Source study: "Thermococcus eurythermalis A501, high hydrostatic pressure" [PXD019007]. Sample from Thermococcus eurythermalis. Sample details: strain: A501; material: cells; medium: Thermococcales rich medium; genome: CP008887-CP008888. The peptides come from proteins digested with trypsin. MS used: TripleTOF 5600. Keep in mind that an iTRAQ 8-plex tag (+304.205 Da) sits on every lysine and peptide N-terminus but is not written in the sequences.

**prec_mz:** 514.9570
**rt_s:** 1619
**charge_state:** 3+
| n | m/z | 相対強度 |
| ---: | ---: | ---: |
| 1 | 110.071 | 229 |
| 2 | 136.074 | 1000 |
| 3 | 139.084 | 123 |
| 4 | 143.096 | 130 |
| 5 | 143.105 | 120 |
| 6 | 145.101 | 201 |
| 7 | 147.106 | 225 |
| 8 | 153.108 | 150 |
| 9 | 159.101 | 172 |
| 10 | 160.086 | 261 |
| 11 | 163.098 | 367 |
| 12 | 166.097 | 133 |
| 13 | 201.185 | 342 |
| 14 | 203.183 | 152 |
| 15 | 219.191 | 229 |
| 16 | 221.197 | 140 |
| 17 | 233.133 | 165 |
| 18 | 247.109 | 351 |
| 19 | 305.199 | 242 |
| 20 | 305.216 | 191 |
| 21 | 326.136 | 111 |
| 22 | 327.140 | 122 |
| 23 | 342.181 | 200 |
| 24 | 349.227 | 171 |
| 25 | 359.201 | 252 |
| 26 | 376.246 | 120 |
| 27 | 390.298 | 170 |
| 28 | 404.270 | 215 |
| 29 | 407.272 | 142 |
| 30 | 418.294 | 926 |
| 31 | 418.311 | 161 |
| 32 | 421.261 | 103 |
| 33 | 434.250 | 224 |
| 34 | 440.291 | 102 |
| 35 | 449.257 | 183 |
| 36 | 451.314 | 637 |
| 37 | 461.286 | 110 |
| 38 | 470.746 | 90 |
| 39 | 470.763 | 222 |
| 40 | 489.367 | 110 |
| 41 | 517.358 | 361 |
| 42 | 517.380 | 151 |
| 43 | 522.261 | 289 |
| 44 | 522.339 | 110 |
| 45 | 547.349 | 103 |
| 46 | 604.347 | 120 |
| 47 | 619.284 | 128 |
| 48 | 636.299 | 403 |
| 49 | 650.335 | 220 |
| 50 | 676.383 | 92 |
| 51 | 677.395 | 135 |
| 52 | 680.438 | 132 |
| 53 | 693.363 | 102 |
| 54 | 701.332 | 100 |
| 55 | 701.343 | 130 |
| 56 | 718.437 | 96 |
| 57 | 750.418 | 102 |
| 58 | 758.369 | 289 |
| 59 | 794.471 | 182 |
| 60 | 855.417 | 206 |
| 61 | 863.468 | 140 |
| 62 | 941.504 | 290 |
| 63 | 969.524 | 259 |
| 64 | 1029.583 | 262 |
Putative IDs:
- LVYNLNYPSR (confident)
Calculated monoisotopic mass: 1541.8509 Da; From protein: Ribonucleoside-triphosphate reductase (TEU_00855, A0A097QR96); Neutral mass: 1541.849 Da; Order not shown by the fragments: P8-R10
Peak assignments:
| m/z | ion |
|---|---|
| 136.07 | imm Y |
| 342.18 | y3-NH3 |
| 359.20 | y3 |
| 390.30 | a1 |
| 418.29 | b1 |
| 489.37 | a2 |
| 517.36 | b2 |
| 522.26 | y4 |
| 619.28 | y5-NH3 |
| 636.30 | y5 |
| 680.44 | b3 |
| 794.47 | b4 |